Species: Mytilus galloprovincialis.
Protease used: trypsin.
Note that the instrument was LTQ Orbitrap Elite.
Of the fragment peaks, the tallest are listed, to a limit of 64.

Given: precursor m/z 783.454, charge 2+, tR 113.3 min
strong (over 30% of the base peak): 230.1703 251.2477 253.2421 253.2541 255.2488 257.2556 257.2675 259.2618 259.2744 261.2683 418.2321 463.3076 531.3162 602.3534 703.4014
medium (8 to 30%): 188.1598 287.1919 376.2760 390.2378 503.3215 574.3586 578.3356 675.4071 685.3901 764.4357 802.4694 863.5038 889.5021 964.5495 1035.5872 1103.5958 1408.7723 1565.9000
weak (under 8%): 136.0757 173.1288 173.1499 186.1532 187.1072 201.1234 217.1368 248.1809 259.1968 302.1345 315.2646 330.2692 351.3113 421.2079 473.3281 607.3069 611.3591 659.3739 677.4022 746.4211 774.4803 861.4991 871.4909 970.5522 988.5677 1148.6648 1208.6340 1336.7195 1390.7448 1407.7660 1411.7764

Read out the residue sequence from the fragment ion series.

The neutral mass of the precursor (m/z 783.454, 2+) is 1564.893 Da.

y ions, from the C-terminus, starting at water plus a proton (19.018):
y1 376.2760: +357.2582 = K(+229.16)
y2 463.3076: +87.0316 = S
y3 578.3356: +115.0280 = D
y4 677.4022: +99.0666 = V
y5 764.4357: +87.0335 = S
y6 863.5038: +99.0681 = V
y7 964.5495: +101.0457 = T
y8 1035.5872: +71.0377 = A
y9 1148.6648: +113.0776 = L/I
Last y ion to MH+: 417.24 = possibly G + M, or S + T, after taking off the terminal +229.16

The b series goes from the N-terminus, and its starting value is a proton (1.007):
b1 287.1919: +286.1846 = G with the terminal +229.16
b2 418.2321: +131.0402 = M
b3 531.3162: +113.0841 = L/I
b4 602.3534: +71.0372 = A
b5 703.4014: +101.0480 = T
b6 802.4694: +99.0680 = V
b7 889.5021: +87.0327 = S
b8 988.5677: +99.0656 = V
b9 1103.5958: +115.0281 = D
Last b ion to MH+ minus water: 444.29 = possibly K(+229.16) + S

For the matched peptide, [TMT6plex]-GMLATVSVDSK[TMT6plex], the calculated mass is 1564.890 Da. The masses do not tell L from I, so that choice is not read from the ladders.

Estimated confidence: 99%
Fragment matches:
mz,ion
230.1703,intact tag
259.1968,a1
287.1919,b1
302.1345,internal SVD
376.2760,y1
390.2378,a2
418.2321,b2
463.3076,y2
503.3215,a3
531.3162,b3
574.3586,a4
578.3356,y3
602.3534,b4
675.4071,a5
677.4022,y4
685.3901,b5-H2O
703.4014,b5
746.4211,y5-H2O
764.4357,y5
802.4694,b6
863.5038,y6
871.4909,b7-H2O
889.5021,b7
964.5495,y7
970.5522,b8-H2O
988.5677,b8
1035.5872,y8
1103.5958,b9
1148.6648,y9
1565.9000,p